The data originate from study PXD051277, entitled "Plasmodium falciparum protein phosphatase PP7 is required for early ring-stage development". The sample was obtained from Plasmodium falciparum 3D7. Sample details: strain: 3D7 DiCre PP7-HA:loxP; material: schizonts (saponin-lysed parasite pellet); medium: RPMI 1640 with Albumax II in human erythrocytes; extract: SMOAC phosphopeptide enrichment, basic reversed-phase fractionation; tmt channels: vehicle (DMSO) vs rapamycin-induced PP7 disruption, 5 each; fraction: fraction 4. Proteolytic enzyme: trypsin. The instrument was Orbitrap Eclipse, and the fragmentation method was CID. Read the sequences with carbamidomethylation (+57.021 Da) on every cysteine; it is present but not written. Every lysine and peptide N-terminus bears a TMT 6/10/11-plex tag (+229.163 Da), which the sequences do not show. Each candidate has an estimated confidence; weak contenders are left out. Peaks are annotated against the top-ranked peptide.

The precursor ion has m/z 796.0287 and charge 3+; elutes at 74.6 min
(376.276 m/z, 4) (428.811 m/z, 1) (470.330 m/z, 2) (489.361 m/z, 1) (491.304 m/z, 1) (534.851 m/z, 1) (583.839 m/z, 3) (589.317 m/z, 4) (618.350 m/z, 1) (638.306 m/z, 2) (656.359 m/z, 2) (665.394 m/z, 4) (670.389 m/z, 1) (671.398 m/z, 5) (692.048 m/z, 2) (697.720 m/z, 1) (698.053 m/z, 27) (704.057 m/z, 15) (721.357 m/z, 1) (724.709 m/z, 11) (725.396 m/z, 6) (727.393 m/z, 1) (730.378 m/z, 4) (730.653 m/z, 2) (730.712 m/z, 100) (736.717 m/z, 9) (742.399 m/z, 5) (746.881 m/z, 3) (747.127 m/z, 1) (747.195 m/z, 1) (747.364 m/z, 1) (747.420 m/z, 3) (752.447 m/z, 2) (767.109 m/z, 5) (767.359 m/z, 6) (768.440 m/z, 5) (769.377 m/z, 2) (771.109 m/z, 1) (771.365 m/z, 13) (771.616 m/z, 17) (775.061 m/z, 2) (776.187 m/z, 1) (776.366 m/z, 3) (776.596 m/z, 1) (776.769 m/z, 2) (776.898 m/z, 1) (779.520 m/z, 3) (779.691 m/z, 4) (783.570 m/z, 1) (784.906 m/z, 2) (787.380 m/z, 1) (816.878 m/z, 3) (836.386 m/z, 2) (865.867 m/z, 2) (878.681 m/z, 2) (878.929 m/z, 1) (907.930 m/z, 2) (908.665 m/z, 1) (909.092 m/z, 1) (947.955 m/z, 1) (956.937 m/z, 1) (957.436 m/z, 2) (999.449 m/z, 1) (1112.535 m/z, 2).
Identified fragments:
y1 376.276
b3(2+) 428.811
b4-98(2+) 470.330
y2 489.361
b5-98(2+) 534.851
b5(2+) 583.839
b6-98(2+) 618.350
y3 656.359
b9-98(2+) 816.878
b9(2+) 865.867
Rank 1: RIKT(ph)ES(ph)S(ph)DDS(ph)IK (90%)
Modified residues: phosphorylation on T4, phosphorylation on S6, phosphorylation on S7 and phosphorylation on S10; Elemental formula: C80[13C]12H163N20[15N]3O41P4; Error: +0.1 ppm; Explained intensity: 6%; Residues whose order the peaks leave open: R1-K3, T4-E5, S6-D9